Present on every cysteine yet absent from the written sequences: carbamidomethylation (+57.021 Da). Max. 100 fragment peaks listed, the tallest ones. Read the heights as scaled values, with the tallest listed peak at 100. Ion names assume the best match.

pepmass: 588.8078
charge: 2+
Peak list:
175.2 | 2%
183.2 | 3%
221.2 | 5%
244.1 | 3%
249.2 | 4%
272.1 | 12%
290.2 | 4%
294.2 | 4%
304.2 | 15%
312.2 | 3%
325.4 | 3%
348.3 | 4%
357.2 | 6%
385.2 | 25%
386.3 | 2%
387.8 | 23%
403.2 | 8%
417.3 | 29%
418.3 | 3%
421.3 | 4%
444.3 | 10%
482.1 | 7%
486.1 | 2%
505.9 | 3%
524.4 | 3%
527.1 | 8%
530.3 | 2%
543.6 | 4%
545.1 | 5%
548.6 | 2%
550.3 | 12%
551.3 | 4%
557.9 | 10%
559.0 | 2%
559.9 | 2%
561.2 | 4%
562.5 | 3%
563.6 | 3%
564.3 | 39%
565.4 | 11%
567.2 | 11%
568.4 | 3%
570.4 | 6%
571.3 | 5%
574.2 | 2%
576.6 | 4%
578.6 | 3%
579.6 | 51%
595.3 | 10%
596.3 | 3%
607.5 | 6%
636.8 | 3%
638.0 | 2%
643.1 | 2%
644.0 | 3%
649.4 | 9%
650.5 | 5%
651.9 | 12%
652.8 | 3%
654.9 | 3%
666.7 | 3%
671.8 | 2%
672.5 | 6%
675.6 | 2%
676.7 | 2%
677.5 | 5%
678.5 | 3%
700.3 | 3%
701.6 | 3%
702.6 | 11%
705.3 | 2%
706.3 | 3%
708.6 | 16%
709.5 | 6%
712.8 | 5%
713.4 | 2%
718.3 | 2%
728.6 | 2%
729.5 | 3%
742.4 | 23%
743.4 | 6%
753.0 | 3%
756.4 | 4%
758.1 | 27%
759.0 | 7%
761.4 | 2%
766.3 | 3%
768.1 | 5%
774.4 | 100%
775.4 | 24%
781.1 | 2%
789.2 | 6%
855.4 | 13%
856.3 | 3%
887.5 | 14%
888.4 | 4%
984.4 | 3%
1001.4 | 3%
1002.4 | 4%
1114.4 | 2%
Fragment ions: 175.2 [y1], 272.1 [b2-H2O], 290.2 [b2], 304.2 [y2], 385.2 [b3-H2O], 386.3 [b3-H2O iso1], 387.8 [y6++], 403.2 [b3], 417.3 [y3], 418.3 [y3 iso1], 444.3 [y7++], 564.3 [y4], 565.4 [y4 iso1], 579.6 [prec-H2O++], 595.3 [b5-H2O], 596.3 [b5-H2O iso1], 677.5 [y5], 678.5 [y5 iso1], 742.4 [b6-H2O], 743.4 [b6-H2O iso1], 774.4 [y6], 775.4 [y6 iso1], 855.4 [b7-H2O], 856.3 [b7-H2O iso1], 887.5 [y7], 888.4 [y7 iso1]
Putative IDs:
  ECLPIFLER (prob. 99%)
Molecular formula: C53H85N13O15S
Calculated monoisotopic mass: 1175.6009 Da
Mass error: +0.1 ppm
Share of listed intensity explained: 56%
Bonds covered: 7 of 8
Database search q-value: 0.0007
Observed mass: 1175.601 Da

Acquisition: The sample analysed here came from Magallana gigas. Conditions of this sample: material: gill mitochondria; extract: phosphoprotein-enriched mitochondrial proteins. Enzymatic digestion was performed using trypsin. Fragment tolerance: 0.5 m/z.